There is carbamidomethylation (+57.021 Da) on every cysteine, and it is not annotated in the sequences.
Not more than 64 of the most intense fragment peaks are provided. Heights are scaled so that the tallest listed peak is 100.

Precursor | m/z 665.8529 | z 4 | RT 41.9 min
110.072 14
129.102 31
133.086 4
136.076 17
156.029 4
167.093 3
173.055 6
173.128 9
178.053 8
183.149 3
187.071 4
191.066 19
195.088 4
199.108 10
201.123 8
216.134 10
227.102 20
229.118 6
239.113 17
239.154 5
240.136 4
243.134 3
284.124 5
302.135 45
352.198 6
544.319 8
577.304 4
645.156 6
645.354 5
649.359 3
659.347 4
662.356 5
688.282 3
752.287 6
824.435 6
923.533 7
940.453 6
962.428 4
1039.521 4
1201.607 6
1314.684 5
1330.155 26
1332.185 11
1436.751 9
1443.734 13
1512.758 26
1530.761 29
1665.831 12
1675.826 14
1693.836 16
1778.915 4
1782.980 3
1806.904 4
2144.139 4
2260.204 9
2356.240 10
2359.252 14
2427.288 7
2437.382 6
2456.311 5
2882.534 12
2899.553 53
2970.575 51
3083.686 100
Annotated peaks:
imm H	110.072
y2-H2O	187.071
b2-NH3	199.108
b2	216.134
y3-H2O	284.124
y3	302.135
b5	577.304
b8	940.453
b9	1039.521
b19	2260.204
b20	2359.252
b21	2456.311
Matches: {"SKM(+15.99)LTPEHVFIHPGWKLLEVPEG": "90%"}
Elemental formula: C124H190N30O33S
Precursor error: -0.3 ppm
Bond coverage: 7 of 22
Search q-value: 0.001
Residues the ladder does not order: S1-K2, M3-T5, P6-H8, F10-E19, E22-G23

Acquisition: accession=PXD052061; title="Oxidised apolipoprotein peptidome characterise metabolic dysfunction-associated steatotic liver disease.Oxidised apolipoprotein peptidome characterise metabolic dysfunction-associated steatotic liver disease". The sample was prepared from Homo sapiens. Experimental condition: material: serum. The peptides were measured without protease digestion. Instrument | Q Exactive.